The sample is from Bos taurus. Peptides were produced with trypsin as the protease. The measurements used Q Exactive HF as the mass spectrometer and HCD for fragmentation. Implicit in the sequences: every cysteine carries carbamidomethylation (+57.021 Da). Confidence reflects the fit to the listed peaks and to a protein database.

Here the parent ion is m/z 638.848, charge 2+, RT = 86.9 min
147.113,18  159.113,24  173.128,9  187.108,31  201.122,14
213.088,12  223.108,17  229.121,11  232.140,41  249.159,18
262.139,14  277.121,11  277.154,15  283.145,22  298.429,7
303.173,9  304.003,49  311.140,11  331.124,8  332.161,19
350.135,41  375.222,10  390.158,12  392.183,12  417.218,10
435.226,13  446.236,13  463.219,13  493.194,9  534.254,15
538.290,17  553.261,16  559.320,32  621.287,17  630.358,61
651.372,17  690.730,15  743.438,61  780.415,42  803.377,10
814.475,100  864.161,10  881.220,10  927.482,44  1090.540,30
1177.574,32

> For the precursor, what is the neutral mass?
The expression (m/z − 1.00728) × 2 evaluates to 1275.681 Da.

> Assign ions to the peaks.
| m/z | ion |
|---|---|
| 232.140 | y2 |
| 350.135 | b3 |
| 392.183 | int DYI |
| 435.226 | a4 |
| 446.236 | y4 |
| 463.219 | b4 |
| 534.254 | b5 |
| 559.320 | y5 |
| 630.358 | y6 |
| 743.438 | y7 |
| 814.475 | y8 |

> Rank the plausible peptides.
ADYIALAIVDGR
Probability correct: 99%
Probably co-isolated: VSYFEIYLDK (2+, m/z 638.83): y1 147.113, b2 187.108, y2 262.139, y3 375.222, y4 538.290, y5 651.372, y6 780.415, y7 927.482, y8 1090.540, y9 1177.574